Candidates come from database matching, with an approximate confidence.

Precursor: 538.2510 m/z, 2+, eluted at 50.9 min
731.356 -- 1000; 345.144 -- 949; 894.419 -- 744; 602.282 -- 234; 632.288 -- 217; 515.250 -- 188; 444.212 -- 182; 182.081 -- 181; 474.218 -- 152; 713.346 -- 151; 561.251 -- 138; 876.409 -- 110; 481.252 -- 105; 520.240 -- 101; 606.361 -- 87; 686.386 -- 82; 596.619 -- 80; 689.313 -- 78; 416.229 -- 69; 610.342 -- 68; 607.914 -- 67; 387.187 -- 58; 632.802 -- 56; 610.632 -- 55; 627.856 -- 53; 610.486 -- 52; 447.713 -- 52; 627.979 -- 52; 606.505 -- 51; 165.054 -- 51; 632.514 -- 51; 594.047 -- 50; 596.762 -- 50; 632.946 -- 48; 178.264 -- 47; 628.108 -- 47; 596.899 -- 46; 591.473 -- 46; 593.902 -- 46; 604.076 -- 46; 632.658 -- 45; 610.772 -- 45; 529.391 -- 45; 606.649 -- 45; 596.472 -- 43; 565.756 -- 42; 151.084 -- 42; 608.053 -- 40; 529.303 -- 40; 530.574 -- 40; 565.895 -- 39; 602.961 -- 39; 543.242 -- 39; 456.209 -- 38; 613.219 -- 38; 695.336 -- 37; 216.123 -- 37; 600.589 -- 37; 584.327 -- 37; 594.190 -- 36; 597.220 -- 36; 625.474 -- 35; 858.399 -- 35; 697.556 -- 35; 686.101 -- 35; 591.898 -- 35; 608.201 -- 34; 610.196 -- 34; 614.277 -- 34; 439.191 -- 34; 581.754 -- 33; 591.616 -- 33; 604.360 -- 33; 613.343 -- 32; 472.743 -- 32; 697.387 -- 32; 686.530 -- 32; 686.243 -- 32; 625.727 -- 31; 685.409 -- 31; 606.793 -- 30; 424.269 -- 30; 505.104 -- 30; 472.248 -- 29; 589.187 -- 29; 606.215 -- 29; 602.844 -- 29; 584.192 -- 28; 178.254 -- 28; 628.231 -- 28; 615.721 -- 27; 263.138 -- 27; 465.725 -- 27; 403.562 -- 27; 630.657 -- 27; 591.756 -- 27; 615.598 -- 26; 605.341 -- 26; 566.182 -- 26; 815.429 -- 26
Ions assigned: 182.081 is y(1) +Y | 345.144 is y(2) +Y | 444.212 is y(3) +V | 515.250 is y(4) +A | 602.282 is y(5) +S | 689.313 is y(6) +S | 387.187 is b(4) | 474.218 is b(5) +S | 561.251 is b(6) +S | 632.288 is b(7) +A | 731.356 is b(8) +V | 894.419 is b(9) +Y | 456.209 is b(5)-H2O | 543.242 is b(6)-H2O | 614.277 is b(7)-H2O | 713.346 is b(8)-H2O | 876.409 is b(9)-H2O | 263.138 is internal VY
Call: LSDASSAVYY
Confidence: confident, 99%
Mods: none
Theoretical neutral mass: 1074.4870 Da
Matched intensity: 57%
Protein match: Transcription factor SOX-18 (SOX18, P35713)
Protein positions: 369-378
Species: Homo sapiens
Neutral mass: 1074.487 Da
Order taken from the database: L1-A4

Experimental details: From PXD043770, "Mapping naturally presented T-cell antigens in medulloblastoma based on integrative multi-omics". The sample originates from Homo sapiens. Sample details: material: brain tumor tissue; clinical group: medulloblastoma; extract: HLA class I immunoprecipitation (W6/32). Undigested sample; no protease applied. Fragmentation by CID; spectra measured on Orbitrap Fusion Lumos.